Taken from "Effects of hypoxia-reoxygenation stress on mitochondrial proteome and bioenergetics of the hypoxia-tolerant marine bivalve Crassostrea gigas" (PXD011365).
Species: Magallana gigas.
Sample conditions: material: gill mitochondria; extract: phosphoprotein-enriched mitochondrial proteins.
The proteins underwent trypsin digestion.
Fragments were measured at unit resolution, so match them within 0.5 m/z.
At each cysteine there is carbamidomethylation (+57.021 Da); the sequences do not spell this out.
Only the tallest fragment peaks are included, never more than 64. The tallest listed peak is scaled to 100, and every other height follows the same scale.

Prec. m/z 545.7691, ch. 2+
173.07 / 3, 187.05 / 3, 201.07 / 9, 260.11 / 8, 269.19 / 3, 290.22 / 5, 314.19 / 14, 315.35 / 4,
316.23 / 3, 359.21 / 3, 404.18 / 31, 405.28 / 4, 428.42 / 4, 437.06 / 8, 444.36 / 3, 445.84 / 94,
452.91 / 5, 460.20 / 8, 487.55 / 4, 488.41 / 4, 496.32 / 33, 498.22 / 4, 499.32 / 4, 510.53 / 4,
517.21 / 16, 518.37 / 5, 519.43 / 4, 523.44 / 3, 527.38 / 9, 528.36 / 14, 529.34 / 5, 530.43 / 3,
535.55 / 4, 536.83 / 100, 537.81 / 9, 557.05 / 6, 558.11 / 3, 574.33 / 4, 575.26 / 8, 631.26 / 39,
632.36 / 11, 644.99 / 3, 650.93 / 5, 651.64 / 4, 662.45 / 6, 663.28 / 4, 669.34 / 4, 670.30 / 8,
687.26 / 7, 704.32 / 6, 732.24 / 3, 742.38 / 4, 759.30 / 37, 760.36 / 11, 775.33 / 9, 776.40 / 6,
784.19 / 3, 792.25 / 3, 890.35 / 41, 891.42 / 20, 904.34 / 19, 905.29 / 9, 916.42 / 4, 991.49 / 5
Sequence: VTMQNLNDR
Posterior probability: 90%
Other possibilities: SVEAEESLAR (confidence 5%)
Different peptides fit this precursor.
Modified residues: none
Molecular formula: C43H75N15O16S
Calculated monoisotopic mass: 1089.5237 Da
Cleavages seen: 8 of 8
Order taken from the database: none
Matched peaks, taking the likeliest candidate:
| m/z | ion |
|---|---|
| 173.07 | a2 |
| 201.07 | b2 |
| 290.22 | y2 |
| 314.19 | b3-H2O |
| 404.18 | y3 |
| 405.28 | y3 iso1 |
| 445.84 | y7++ |
| 460.20 | b4 |
| 496.32 | y8++ |
| 517.21 | y4 |
| 518.37 | y4 iso1 |
| 536.83 | precursor-H2O++ |
| 574.33 | b5 |
| 631.26 | y5 |
| 632.36 | y5 iso1 |
| 669.34 | b6-H2O |
| 670.30 | b6-NH3 |
| 687.26 | b6 |
| 742.38 | y6-NH3 |
| 759.30 | y6 |
| 760.36 | y6 iso1 |
| 890.35 | y7 |
| 891.42 | y7 iso1 |
| 916.42 | b8 |
| 991.49 | y8 |